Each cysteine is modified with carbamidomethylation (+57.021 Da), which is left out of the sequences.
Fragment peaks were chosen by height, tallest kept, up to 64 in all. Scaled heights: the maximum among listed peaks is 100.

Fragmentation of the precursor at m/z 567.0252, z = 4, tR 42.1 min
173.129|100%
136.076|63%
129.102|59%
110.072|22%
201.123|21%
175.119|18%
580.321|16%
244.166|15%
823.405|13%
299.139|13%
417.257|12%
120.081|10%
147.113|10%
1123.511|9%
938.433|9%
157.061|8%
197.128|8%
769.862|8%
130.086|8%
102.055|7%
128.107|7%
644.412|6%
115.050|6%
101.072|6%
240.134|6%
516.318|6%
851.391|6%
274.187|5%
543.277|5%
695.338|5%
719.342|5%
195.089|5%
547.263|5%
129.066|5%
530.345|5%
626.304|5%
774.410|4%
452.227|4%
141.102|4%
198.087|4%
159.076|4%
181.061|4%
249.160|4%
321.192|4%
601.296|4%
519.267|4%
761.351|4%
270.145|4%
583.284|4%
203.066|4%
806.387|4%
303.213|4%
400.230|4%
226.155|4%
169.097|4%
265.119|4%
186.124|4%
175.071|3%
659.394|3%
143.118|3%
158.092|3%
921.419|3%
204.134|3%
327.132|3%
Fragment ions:
ion	m/z
Q immonium	101.072
E immonium	102.055
int GG	115.050
y1-18	129.102
y1-17	130.086
Y immonium	136.076
y1	147.113
int TG	159.076
a2	173.129
y2-18	186.124
b2	201.123
y2	204.134
int YT	265.119
b3-18	270.145
int YY-28	299.139
int YY	327.132
y4-17	400.230
y4	417.257
y5	580.321
y11^2+	626.304
y13^2+	719.342
y14-17^2+	761.351
y14^2+	769.862
y7	823.405
y15^2+	851.391
y8	938.433
y10	1123.511
Match: SISLYYTGEKGQN(+0.98)QDYRGGK
Assignment confidence: 95%
Precursor error: +0.3 ppm | Matched intensity: 65% | Cleavages seen: 12 of 19 | Taxon: Homo sapiens | Measured neutral mass: 2264.072 Da

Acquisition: Taxonomy: Homo sapiens. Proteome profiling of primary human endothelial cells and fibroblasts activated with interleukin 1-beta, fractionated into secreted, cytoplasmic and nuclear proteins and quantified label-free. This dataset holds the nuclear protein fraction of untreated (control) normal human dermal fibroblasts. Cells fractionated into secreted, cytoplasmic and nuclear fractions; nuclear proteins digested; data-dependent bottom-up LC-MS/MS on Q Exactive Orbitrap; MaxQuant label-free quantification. The digesting enzyme was trypsin. For these spectra the fragmentation method was HCD.